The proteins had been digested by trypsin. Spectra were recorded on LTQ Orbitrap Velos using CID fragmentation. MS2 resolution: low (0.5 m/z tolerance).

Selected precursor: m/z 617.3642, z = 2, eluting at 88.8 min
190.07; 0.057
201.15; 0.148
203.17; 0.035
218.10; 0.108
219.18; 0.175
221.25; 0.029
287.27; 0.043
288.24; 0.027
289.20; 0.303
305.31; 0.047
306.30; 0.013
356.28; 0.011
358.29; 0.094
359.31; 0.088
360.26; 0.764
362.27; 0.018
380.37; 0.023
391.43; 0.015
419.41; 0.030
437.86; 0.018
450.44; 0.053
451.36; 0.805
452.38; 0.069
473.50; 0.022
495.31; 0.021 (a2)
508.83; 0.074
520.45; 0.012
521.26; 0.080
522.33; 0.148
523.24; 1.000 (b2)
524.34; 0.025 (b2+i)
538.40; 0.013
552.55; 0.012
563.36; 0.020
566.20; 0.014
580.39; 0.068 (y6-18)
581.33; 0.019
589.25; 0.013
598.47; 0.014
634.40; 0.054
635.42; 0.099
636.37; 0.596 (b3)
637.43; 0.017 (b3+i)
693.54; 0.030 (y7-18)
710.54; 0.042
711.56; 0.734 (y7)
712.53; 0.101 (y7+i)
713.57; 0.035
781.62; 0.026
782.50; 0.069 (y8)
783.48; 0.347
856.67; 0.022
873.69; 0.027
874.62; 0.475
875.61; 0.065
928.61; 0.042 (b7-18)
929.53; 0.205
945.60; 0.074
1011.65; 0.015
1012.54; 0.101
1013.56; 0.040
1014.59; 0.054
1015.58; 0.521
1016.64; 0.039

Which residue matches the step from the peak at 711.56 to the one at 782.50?
gap=70.94; residue=alanine (A); residue mass=71.04

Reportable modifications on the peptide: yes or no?
Yes. Modification(s): an iTRAQ 8-plex tag on the N-terminus and oxidation on M1.

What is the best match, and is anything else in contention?
(itraq8)-M(ox)ALAPAAIR - good

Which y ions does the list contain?
y7 and y8.

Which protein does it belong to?
Spermidine synthase (LOC120101528, A0A8I6GI39, Rattus norvegicus), residues 1 to 9.

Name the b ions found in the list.
b2 and b3.

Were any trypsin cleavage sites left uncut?
It has none.